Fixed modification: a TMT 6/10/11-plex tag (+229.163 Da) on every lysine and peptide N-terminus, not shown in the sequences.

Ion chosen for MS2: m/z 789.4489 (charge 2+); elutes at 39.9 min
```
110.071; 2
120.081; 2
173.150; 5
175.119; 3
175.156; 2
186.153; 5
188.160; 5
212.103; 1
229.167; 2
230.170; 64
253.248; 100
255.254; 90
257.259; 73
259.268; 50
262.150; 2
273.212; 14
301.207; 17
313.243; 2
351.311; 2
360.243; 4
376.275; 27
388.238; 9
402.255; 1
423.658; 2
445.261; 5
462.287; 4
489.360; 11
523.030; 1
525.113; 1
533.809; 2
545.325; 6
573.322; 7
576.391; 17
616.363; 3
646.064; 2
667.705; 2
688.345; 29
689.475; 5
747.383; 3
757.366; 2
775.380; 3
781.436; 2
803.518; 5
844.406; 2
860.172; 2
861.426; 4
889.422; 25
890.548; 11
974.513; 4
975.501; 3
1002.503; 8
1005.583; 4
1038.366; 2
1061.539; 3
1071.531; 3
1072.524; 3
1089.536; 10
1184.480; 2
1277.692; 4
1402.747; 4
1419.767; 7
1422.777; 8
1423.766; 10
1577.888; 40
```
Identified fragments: 376.28 (y1) | 489.36 (y2) | 576.39 (y3) | 689.48 (y4) | 803.52 (y5) | 890.55 (y6) | 1005.58 (y7) | 1277.69 (y10) | 301.21 (b1) | 388.24 (b2) | 445.26 (b3) | 573.32 (b4) | 688.35 (b5) | 775.38 (b6) | 889.42 (b7) | 1002.50 (b8) | 1089.54 (b9) | 757.37 (b6-H2O) | 1071.53 (b9-H2O) | 273.21 (a1) | 360.24 (a2) | 545.33 (a4) | 747.38 (a6) | 861.43 (a7) | 974.51 (a8) | 1061.54 (a9) | 1577.89 (parent) | 230.17 (whole tag)
Best candidate: ASGQDSNLSLK
Confidence in the match: firm
Other possibilities: none found
Modifications: only the fixed ones; Chemical formula: C61[13C]8H118N16[15N]2O23; Calculated monoisotopic mass: 1576.8826 Da; Precursor neutral mass: 1576.883 Da

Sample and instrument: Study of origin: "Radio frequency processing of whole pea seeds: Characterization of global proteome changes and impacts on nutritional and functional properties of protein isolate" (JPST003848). Sample species: Lathyrus oleraceus subsp. oleraceus. Yellow pea seeds were treated with radio frequency processing and the protein isolate was analysed by TMT-labelled global proteomics. Runs are fractions of two TMT plexes; the mixed conditions are labelled within each run. The digestion used trypsin. Which instrument? Q Exactive.